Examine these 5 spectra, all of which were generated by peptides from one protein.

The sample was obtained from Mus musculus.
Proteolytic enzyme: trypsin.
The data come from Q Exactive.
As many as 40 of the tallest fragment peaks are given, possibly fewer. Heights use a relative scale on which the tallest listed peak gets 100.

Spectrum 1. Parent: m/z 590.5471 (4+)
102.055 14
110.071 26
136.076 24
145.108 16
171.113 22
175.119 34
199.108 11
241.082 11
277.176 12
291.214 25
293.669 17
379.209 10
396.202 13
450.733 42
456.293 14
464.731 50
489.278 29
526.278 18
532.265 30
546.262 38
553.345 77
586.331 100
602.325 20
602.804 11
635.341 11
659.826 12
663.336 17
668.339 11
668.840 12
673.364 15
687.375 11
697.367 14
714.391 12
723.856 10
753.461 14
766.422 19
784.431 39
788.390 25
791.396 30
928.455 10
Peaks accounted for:
* 175.12 = y1+ +R
* 489.28 = y4+ +SNI
* 586.33 = y5+ +P
* 293.67 = y5++
* 687.38 = y6+ +T
* 784.43 = y7+ +P
* 379.21 = b2+ +(+144.10)-SF
* 526.28 = b3+ +F
* 663.34 = b4+ +H
* 791.40 = b5+ +Q
* 396.20 = b5++
* 928.46 = b6+ +H
* 464.73 = b6++
* 546.26 = b7++ +Y
* 602.80 = b8++ +L
* 659.83 = b10++ +GG
* 723.86 = b11++ +Q
* 766.42 = y7-H2O+
* 635.34 = a4+
* 171.11 = internal-LG
* 199.11 = internal-PT
* 102.06 = E immonium
* 110.07 = H immonium
* 136.08 = Y immonium
* 145.11 = intact tag
Sequence: (+144.10)-SFFHQHYLGGQEPTPSNIR
ID confidence: 0.99
Other possibilities: -

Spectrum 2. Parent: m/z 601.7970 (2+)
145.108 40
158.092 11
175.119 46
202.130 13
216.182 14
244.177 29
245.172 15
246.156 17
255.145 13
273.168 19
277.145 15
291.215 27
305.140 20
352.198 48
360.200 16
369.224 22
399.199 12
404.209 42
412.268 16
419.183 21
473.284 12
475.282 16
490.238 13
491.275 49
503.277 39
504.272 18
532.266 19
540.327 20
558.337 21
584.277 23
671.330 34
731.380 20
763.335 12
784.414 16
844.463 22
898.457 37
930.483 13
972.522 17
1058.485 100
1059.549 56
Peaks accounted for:
* 175.12 = y1+ +R
* 369.22 = y3+ +PP
* 671.33 = y6+ +AC(+57.02)A
* 784.41 = y7+ +L
* 898.46 = y8+ +N
* 305.14 = b1+ +(+144.10)-C(+57.02)
* 419.18 = b2+ +N
* 532.27 = b3+ +L
* 763.34 = b5+ +AC(+57.02)
* 158.09 = y1-NH3+
* 255.15 = y2-NH3+
* 352.20 = y3-NH3+
* 277.15 = a1+
* 504.27 = a3+
* 145.11 = intact tag
Sequence: (+144.10)-C(+57.02)NLAC(+57.02)APPR
ID confidence: 0.99
Other possibilities: -

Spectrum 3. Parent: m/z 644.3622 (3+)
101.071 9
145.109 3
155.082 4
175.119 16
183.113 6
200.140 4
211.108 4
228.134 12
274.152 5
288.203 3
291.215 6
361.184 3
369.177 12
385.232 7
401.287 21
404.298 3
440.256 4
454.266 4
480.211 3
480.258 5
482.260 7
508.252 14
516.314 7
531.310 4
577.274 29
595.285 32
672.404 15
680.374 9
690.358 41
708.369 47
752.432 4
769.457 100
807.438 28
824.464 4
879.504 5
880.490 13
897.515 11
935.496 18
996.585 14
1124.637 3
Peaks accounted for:
* 175.12 = y1+ +R
* 288.20 = y2+ +I
* 401.29 = y3+ +I
* 516.31 = y4+ +D
* 672.40 = y6+ +GV
* 769.46 = y7+ +P
* 385.23 = y7++
* 897.52 = y8+ +Q
* 996.59 = y9+ +V
* 1124.64 = y10+ +Q
* 274.15 = b1+ +(+144.10)-E
* 361.18 = b2+ +S
* 508.25 = b3+ +F
* 595.29 = b4+ +S
* 708.37 = b5+ +L
* 807.44 = b6+ +V
* 935.50 = b7+ +Q
* 752.43 = y7-NH3+
* 879.50 = y8-H2O+
* 880.49 = y8-NH3+
* 440.26 = y8-H2O++
* 577.27 = b4-H2O+
* 690.36 = b5-H2O+
* 480.26 = a3+
* 680.37 = a5+
* 155.08 = internal-PG
* 200.14 = internal-VQ-CO
* 228.13 = internal-VQ
* 369.18 = internal-PGVD
* 482.26 = internal-PGVDI
* 101.07 = Q immonium
* 145.11 = intact tag
Sequence: (+144.10)-ESFSLVQVQPGVDIIR
ID confidence: 0.99
Other possibilities: -

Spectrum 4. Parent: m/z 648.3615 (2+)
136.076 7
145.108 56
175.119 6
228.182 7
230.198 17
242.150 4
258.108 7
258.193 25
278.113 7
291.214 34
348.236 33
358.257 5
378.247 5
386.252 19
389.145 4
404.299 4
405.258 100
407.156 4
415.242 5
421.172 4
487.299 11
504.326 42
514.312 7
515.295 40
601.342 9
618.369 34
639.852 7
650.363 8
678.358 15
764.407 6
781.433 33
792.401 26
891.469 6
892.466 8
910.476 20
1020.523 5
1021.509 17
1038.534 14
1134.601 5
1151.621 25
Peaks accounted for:
* 291.21 = y1+ +K(+144.10)
* 348.24 = y2+ +G
* 405.26 = y3+ +G
* 504.33 = y4+ +V
* 618.37 = y5+ +N
* 781.43 = y6+ +Y
* 910.48 = y7+ +E
* 1038.53 = y8+ +Q
* 258.19 = b1+ +(+144.10)-L
* 386.25 = b2+ +Q
* 515.30 = b3+ +E
* 678.36 = b4+ +Y
* 792.40 = b5+ +N
* 891.47 = b6+ +V
* 601.34 = y5-NH3+
* 764.41 = y6-NH3+
* 892.47 = y7-H2O+
* 1020.52 = y8-H2O+
* 1021.51 = y8-NH3+
* 230.20 = a1+
* 358.26 = a2+
* 487.30 = a3+
* 650.36 = a4+
* 639.85 = p-NH3++
* 258.11 = internal-QE
* 278.11 = internal-YN
* 389.15 = internal-EYN-H2O
* 407.16 = internal-EYN
* 421.17 = internal-QEY
* 136.08 = Y immonium
* 145.11 = intact tag
Sequence: (+144.10)-LQEYNVGGK(+144.10)
ID confidence: 0.99
Other possibilities: -

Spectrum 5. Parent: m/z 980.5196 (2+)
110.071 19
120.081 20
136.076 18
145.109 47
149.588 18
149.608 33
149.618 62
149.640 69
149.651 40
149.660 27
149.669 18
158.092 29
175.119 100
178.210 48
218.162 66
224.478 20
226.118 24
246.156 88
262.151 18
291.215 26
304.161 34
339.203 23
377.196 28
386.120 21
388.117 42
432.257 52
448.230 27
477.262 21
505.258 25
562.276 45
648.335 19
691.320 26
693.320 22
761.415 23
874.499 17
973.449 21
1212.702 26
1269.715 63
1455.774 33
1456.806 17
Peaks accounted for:
* 175.12 = y1+ +R
* 262.15 = y2+ +S
* 432.26 = y4+ +AV
* 648.34 = y6+ +SE
* 761.42 = y7+ +L
* 874.50 = y8+ +L
* 1212.70 = y11+ +PQL
* 1269.72 = y12+ +G
* 1455.77 = y14+ +GE
* 246.16 = b1+ +(+144.10)-T
* 377.20 = b2+ +M
* 505.26 = b3+ +Q
* 562.28 = b4+ +G
* 691.32 = b5+ +E
* 973.45 = b8+ +GPQ
* 158.09 = y1-NH3+
* 218.16 = a1+
* 477.26 = a3+
* 226.12 = internal-PQ
* 339.20 = internal-PQL
* 145.11 = intact tag
Sequence: (+144.10)-TMQGEGPQLLLSEAVSR
ID confidence: 0.99
Other possibilities: -

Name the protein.
Large proline-rich protein BAG6 (Bag6, Q9Z1R2).

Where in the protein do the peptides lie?
LQEYNVGGK (72-80), CNLACAPPR (346-354), SFFHQHYLGGQEPTPSNIR (809-827), ESFSLVQVQPGVDIIR (843-858), TMQGEGPQLLLSEAVSR (1075-1091).

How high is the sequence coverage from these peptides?
Coverage: 70 of 1154 residues, 6%.